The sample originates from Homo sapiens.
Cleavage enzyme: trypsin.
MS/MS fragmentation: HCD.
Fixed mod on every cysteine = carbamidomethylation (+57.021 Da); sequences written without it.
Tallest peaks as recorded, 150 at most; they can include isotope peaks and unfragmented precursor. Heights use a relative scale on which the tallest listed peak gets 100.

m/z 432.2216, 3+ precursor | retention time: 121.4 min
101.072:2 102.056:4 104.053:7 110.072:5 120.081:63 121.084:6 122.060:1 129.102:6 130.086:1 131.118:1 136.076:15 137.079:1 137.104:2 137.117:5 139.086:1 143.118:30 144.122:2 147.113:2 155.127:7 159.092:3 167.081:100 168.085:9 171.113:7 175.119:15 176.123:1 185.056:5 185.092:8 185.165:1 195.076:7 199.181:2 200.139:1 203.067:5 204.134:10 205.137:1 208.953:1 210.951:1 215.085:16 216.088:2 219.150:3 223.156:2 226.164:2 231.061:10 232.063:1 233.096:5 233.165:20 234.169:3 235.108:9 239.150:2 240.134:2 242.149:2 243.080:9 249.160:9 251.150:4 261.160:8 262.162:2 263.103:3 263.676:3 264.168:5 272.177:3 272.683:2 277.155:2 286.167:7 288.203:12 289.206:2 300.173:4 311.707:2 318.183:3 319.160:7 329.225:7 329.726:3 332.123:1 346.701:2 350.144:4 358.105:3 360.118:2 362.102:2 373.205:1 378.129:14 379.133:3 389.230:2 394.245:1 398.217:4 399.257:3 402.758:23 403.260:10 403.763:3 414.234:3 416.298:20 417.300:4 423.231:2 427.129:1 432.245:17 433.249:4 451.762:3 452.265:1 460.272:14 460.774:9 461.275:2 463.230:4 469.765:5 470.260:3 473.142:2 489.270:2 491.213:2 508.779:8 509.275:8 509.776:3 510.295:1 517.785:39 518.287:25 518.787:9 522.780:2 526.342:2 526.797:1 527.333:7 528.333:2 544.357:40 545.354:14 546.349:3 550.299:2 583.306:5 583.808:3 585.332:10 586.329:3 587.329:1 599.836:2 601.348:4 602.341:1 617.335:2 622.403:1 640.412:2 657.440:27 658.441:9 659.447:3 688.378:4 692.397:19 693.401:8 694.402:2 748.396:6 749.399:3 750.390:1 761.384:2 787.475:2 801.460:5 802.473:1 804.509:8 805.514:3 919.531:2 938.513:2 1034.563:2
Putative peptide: EMDDFLQKLR
Match probability: 0.99
Error: +3.3 ppm
Matched intensity: 53%
Protein match: Phosphomannomutase 2 (PMM2, O15305)
Neutral mass: 1293.643 Da
Residues the ladder does not order: none
Peak assignments:
175.119,y1
288.203,y2
416.298,y3
544.357,y4
272.683,y4++
657.440,y5
329.225,y5++
804.509,y6
402.758,y6++
919.531,y7
460.272,y7++
1034.563,y8
517.785,y8++
583.306,y9++
200.139,y3-NH3++
526.342,y4-H2O
527.333,y4-NH3
264.168,y4-NH3++
640.412,y5-NH3
787.475,y6-NH3
394.245,y6-NH3++
451.762,y7-NH3++
508.779,y8-H2O++
509.275,y8-NH3++
243.080,b2-H2O
358.105,b3-H2O
102.056,a1
233.096,a2
203.067,internal DD-CO
231.061,internal DD
233.165,internal FL-CO
235.108,internal DF-CO
242.149,internal LQ
261.160,internal FL
263.103,internal DF
362.102,internal MDD
378.129,internal DDF
491.213,internal DDFL
101.072,immonium Q
104.053,immonium M
120.081,immonium F
121.084,immonium F isotope
176.123,y1 isotope
232.063,internal DD isotope
234.169,internal FL-CO isotope
262.162,internal FL isotope
289.206,y2 isotope
329.726,y5++ isotope
379.133,internal DDF isotope
403.260,y6++ isotope
403.763,y6++ 2nd isotope
417.300,y3 isotope
452.265,y7-NH3++ isotope
460.774,y7++ isotope
461.275,y7++ 2nd isotope
509.776,y8-NH3++ isotope
518.287,y8++ isotope
518.787,y8++ 2nd isotope
528.333,y4-NH3 isotope
583.808,y9++ isotope
658.441,y5 isotope
659.447,y5 2nd isotope
805.514,y6 isotope